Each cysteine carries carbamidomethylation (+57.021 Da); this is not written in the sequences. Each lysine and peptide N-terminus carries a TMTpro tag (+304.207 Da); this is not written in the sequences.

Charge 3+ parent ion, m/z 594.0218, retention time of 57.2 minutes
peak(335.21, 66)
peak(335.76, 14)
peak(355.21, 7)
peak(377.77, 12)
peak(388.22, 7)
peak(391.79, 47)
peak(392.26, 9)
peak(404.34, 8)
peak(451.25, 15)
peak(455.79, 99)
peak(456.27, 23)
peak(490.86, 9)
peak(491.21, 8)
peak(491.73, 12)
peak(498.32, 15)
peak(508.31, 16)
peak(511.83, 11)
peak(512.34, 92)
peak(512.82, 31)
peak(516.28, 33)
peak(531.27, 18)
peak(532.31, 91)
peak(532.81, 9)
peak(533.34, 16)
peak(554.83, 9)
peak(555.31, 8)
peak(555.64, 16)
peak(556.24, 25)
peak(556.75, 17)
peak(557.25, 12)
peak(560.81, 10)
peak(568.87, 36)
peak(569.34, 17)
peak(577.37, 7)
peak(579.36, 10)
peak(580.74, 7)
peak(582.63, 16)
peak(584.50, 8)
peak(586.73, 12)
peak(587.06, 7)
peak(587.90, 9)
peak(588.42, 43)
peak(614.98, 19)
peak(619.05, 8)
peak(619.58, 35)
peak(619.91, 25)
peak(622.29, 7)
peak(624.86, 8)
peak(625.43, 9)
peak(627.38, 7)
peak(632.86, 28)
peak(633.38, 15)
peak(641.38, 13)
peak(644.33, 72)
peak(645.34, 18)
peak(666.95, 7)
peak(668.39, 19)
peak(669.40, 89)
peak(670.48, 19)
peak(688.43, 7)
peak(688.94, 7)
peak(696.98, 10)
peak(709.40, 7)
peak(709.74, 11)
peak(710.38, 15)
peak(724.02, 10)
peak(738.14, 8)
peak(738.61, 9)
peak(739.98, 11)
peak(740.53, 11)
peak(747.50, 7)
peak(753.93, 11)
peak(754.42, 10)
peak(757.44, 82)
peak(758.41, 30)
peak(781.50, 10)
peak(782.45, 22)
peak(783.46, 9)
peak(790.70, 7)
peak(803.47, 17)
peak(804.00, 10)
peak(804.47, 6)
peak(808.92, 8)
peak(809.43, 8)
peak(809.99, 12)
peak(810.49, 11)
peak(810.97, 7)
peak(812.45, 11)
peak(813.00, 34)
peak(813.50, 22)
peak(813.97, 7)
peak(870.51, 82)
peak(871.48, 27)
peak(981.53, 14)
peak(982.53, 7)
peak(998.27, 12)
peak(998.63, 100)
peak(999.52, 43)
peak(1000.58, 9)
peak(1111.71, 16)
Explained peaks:
335.21 b3^2
388.22 y3
391.79 b4^2
404.34 b1
455.79 b5^2
512.34 b6^2
516.28 y4
532.31 b2
556.24 y9^2
568.87 b7^2
624.86 y10^2
627.38 y5-NH3
632.86 b8^2
641.38 a3
644.33 y5
645.34 y5 M+1
669.40 b3
670.48 b3 M+1
688.94 y11^2
696.98 b9^2
753.93 b10^2
757.44 y6
758.41 y6 M+1
782.45 b4
783.46 b4 M+1
803.47 b11^2
870.51 y7
871.48 y7 M+1
998.63 y8
999.52 y8 M+1
1111.71 y9
Suggested sequence: VQHIQLLQQNVR
Probability correct: 99%
Mods: only the fixed ones; Mass error: -0.2 ppm; Neutral mass: 1779.044 Da; Residues the ladder does not order: none

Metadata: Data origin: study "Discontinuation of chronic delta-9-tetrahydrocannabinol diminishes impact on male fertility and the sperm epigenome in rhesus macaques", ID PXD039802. The sample material stems from Macaca mulatta. Conditions of this sample: run type: fraction series; material: seminal fluid; mixed conditions: pre-THC, moderate THC, heavy THC and post-discontinuation samples plus pooled reference. Digestion protease: trypsin. Instrument | Orbitrap Fusion. The fragment scans are low resolution (about ±0.5 m/z).